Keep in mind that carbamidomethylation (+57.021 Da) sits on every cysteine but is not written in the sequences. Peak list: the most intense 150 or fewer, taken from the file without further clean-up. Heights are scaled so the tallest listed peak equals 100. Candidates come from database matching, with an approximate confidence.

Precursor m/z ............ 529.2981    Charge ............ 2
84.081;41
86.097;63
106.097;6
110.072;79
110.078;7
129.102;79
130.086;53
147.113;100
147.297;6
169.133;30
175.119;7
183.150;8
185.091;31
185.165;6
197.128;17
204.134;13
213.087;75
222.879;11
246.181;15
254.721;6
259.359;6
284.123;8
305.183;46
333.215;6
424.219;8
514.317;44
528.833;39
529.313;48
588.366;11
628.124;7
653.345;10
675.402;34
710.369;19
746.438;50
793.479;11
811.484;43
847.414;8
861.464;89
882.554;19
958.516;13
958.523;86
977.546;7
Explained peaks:
* 147.113 = y1 +K
* 204.134 = y2 +G
* 305.183 = y3 +T
* 588.366 = y6 +GLL
* 675.402 = y7 +S
* 746.438 = y8 +A
* 861.464 = y9 +D
* 958.523 = y10 +P
* 197.128 = b2 +VP
* 129.102 = y1-18
* 130.086 = y1-17
* 514.317 = y5-17
* 169.133 = a2
* 185.091 = int PD-28
* 213.087 = int PD
* 284.123 = int PDA
* 84.081 = immonium K-17
* 86.097 = immonium L/I
Sequence: VPDASGLLTGK (99%)
PTMs: none
Chemical formula: C46H80N12O16
Theoretical neutral mass: 1056.5815 Da
Backbone bonds with an ion: 8 of 10

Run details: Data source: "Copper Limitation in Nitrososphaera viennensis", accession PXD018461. The material is from Nitrososphaera viennensis EN76. Biomass filtered, bead-beating lysis, TRIzol protein extraction, methanol/acetone wash, in-solution Lys-C/trypsin digestion, desalting; 0.5 µg peptides on EASY-Spray C18, label-free DDA HCD on Q Exactive Plus. Recorded for this sample: strain: EN76; material: cells; treatment: copper limitation (TETA chelator); time: 13 days; extract: TRIzol protein extract. Enzyme used for proteolysis: trypsin. The mass spectrometer used for acquisition was Q Exactive Plus. Note that fragments of known charge are reported as if singly charged.